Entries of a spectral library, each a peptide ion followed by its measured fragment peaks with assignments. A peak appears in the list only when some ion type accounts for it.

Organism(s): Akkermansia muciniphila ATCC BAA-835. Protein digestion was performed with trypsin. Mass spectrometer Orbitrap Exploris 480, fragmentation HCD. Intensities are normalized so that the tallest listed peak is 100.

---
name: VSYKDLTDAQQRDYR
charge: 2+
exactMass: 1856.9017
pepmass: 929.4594
mz: [136.076, 175.119, 292.165, 321.156, 332.160, 338.182, 435.199, 453.209, 468.736, 575.288, 593.293, 633.316, 690.831, 706.382, 737.368, 754.878, 807.418, 827.893, 836.414, 836.910, 904.440, 919.448, 920.456, 920.952, 936.465, 1034.472, 1135.508, 1152.546, 1248.600, 1265.637, 1363.637, 1503.714, 1520.735, 1521.738]
intensity: [6, 8, 3, 2, 2, 100, 1, 3, 5, 2, 8, 29, 4, 4, 2, 2, 2, 1, 3, 3, 3, 4, 18, 41, 27, 3, 4, 2, 2, 3, 4, 2, 35, 36]
annotation: ["Y immonium", "y1+", "internal YK", "y2-NH3+", "b3-H2O+", "y2+", "y3-H2O+", "y3+", "y7++", "b5-H2O+", "b5+", "y10++", "y11++", "b6+", "y5+", "y12++", "b7+", "y13-NH3++", "y13++", "y13++ M+1", "b8-H2O+", "y7-NH3+", "precursor-H2O++", "precursor-NH3++", "y7+", "y8-NH3+", "y9-NH3+", "y9+", "y10-NH3+", "y10+", "y11-NH3+", "b13-NH3+", "b13+", "b13+ M+1"]
Match confidence: very high

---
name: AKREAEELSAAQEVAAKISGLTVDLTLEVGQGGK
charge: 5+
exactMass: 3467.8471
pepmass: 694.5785
mz: [101.071, 102.055, 129.102, 261.156, 316.152, 446.237, 464.248, 543.283, 545.304, 578.799, 642.831, 674.347, 707.352, 715.410, 756.893, 787.433, 792.409, 823.443, 827.933, 888.482, 1077.085, 1127.611, 1156.586]
intensity: [6, 13, 15, 9, 6, 19, 7, 7, 44, 10, 12, 29, 23, 100, 11, 23, 8, 8, 5, 16, 6, 6, 9]
annotation: ["Q immonium", "E immonium", "y1-H2O+", "y3+", "internal TVD", "y5+", "b8++", "b10++", "y6+", "b11++", "b12++", "y7+", "b13++", "y14++", "b14++", "y8+", "b15++", "b24+++", "b16++", "y9+", "b21++", "b22++", "b11+"]
Match confidence: very high